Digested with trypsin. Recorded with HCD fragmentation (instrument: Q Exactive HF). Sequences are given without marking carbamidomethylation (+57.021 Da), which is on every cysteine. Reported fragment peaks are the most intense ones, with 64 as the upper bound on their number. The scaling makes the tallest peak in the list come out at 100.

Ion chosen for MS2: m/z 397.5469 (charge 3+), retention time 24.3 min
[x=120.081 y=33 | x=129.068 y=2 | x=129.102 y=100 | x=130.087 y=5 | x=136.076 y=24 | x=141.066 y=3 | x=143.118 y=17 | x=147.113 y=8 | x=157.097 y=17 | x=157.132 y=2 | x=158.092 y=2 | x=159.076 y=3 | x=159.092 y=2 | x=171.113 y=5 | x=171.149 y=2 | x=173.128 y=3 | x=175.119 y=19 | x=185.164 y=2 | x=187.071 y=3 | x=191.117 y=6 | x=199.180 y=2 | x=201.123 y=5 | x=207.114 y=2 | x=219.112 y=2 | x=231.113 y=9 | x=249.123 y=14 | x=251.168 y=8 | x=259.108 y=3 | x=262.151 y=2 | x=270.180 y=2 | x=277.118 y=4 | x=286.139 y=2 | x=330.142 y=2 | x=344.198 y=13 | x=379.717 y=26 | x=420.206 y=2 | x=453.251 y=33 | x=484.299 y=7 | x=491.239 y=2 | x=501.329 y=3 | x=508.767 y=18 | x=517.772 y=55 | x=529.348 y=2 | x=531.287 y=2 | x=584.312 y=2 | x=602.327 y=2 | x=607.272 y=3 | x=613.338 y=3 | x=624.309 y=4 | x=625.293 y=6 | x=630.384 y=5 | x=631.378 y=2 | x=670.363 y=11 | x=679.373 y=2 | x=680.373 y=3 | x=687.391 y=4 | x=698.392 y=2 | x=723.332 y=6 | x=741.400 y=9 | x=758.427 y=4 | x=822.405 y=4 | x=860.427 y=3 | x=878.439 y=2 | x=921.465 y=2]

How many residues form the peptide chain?
It contains 11 residues.

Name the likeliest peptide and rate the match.
- GVEFAGEGIRR	99%

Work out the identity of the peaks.
129.102 a2
517.772 y9^2
120.081 imm(F)
453.251 y8^2
379.717 y7^2
175.119 y1
508.767 b10^2
157.097 b2
143.118 internal-GI-28
249.123 internal-EF-28
344.198 y6^2
670.363 y6-17
741.400 y7-17
251.168 y4^2
484.299 y4-17
191.117 internal-FA-28
171.113 internal-GI
277.118 internal-EF
687.391 y6
758.427 y7
159.076 internal-GE-28
187.071 internal-GE
613.338 y5-17
259.108 internal-EF-18
501.329 y4
219.112 internal-FA
158.092 y1-17
286.139 b3

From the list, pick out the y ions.
y1, y4, y6, y7, y8 and y9.